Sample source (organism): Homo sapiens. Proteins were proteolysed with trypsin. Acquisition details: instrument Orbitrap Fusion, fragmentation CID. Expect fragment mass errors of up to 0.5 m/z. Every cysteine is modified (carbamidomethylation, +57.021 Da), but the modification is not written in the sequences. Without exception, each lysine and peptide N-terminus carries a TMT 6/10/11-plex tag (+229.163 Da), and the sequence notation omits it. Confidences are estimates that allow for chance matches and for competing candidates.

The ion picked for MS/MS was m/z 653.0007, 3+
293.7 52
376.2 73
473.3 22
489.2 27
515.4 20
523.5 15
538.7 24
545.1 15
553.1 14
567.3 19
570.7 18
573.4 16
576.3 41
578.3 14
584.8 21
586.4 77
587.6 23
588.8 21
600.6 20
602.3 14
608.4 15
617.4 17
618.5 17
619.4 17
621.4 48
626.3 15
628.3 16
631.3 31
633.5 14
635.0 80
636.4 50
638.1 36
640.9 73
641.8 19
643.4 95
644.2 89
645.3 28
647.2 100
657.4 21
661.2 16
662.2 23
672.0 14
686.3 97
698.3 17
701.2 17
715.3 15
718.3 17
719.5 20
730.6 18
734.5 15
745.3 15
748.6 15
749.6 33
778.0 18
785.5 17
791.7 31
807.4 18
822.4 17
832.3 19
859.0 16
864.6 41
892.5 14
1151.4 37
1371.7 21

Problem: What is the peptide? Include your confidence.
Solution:
1. LGCEEM[Oxidation]EGYGPLK - secure

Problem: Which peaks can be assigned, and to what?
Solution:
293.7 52 y3++
376.2 73 y1
473.3 22 none
489.2 27 y2
515.4 20 none
523.5 15 none
538.7 24 b7-H2O++
545.1 15 none
553.1 14 none
567.3 19 b8-H2O++
570.7 18 y8++
573.4 16 none
576.3 41 b8++
578.3 14 none
584.8 21 none
586.4 77 y3
587.6 23 none
588.8 21 none
600.6 20 none
602.3 14 none
608.4 15 none
617.4 17 none
618.5 17 none
619.4 17 none
621.4 48 none
626.3 15 none
628.3 16 none
631.3 31 none
633.5 14 none
635.0 80 y9++
636.4 50 none
638.1 36 none
640.9 73 none
641.8 19 none
643.4 95 y4
644.2 89 none
645.3 28 none
647.2 100 parent-H2O+++
657.4 21 none
661.2 16 none
662.2 23 none
672.0 14 none
686.3 97 b10++
698.3 17 none
701.2 17 none
715.3 15 none
718.3 17 none
719.5 20 none
730.6 18 none
734.5 15 none
745.3 15 none
748.6 15 none
749.6 33 none
778.0 18 none
785.5 17 none
791.7 31 b12++
807.4 18 none
822.4 17 none
832.3 19 none
859.0 16 none
864.6 41 none
892.5 14 none
1151.4 37 b8
1371.7 21 b10

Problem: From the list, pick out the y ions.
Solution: y1, y2, y3, y4, y8 and y9.

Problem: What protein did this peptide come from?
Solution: 3-phosphoinositide-dependent protein kinase 1 (PDPK1, O15530), residues 325 to 337; the same sequence is also encoded elsewhere (other genes: 1).

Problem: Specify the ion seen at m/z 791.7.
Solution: At m/z 791.7 the ion is b12++, which denotes the first 12 residues (LGCEEMEGYGPL), charge 2+.